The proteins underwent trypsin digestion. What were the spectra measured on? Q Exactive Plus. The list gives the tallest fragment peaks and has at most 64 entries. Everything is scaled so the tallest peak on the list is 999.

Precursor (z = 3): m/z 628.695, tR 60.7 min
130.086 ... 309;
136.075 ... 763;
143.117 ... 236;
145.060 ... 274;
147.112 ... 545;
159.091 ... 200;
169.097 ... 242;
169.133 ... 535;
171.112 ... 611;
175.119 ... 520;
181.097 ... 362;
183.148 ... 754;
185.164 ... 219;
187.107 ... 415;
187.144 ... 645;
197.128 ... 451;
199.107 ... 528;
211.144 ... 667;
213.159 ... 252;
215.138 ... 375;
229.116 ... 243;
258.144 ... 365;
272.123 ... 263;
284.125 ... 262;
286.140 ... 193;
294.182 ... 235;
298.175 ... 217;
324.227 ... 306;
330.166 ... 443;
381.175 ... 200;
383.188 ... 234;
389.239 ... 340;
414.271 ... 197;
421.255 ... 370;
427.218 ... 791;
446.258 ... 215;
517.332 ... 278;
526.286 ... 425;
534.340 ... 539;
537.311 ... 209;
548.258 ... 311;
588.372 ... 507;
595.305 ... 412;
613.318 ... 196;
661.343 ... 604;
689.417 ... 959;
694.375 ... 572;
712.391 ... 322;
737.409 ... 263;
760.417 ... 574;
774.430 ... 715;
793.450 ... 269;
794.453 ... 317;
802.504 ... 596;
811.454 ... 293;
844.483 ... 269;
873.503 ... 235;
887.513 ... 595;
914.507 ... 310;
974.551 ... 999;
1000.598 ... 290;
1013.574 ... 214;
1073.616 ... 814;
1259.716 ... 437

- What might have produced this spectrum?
  VPTIDVSVVD(+57.02)LTAKLEK
Match confidence: 0.90
Not ruled out: none

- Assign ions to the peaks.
  130.086 y1-17, 147.112 y1, 169.133 a2, 197.128 b2, 258.144 y2-18, 298.175 b3, 330.166 internal TID, 389.239 y3, 414.271 internal LTAK, 427.218 internal PTID, 517.332 y4, 526.286 b5, 537.311 y9(2+), 588.372 y5, 613.318 internal PTIDVS, 689.417 y6, 694.375 b7-18, 712.391 b7, 737.409 y13(2+), 793.450 b8-18, 802.504 y7, 811.454 b8, 844.483 y15(2+), 974.551 y8, 1073.616 y9, 1259.716 y11

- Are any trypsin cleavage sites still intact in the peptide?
  Missed sites: 1, after K14.